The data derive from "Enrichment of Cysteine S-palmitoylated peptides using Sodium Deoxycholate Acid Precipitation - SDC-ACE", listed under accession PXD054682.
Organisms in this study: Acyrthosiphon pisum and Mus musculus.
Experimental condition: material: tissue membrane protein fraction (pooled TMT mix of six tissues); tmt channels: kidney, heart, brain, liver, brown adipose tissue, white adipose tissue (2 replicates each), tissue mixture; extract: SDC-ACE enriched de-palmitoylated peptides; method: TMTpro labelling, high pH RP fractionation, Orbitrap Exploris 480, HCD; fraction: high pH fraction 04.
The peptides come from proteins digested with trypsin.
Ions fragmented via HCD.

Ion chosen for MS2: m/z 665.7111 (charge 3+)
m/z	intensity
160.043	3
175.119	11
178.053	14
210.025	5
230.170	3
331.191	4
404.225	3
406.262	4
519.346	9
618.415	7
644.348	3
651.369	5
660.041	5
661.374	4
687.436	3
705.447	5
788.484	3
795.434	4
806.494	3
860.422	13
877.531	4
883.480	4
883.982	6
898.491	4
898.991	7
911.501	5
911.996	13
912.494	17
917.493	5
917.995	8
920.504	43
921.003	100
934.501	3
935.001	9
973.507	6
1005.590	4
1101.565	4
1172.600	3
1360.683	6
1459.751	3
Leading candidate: [TMTpro]-TIVSTAQISETRQTR
Reliability: very high, 99%
Molecular formula: C77[13C]7H148N24[15N]2O29
Precursor error: +1.7 ppm
Share of listed intensity explained: 31%
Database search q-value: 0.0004
Species: Mus musculus
Matched peaks: {"y1": 175.119, "y5²⁺": 331.191, "y3": 404.225, "b1": 406.262, "b2": 519.346, "b3": 618.415, "y5-NH3": 644.348, "p-NH3³⁺": 660.041, "y5": 661.374, "b4-H2O": 687.436, "b4": 705.447, "b5-H2O": 788.484, "y14²⁺": 795.434, "b5": 806.494, "y7-NH3": 860.422, "b6": 877.531, "y8-NH3": 973.507, "b7": 1005.590, "y9-NH3": 1101.565, "y10-NH3": 1172.600, "y12-NH3": 1360.683, "y13-NH3": 1459.751}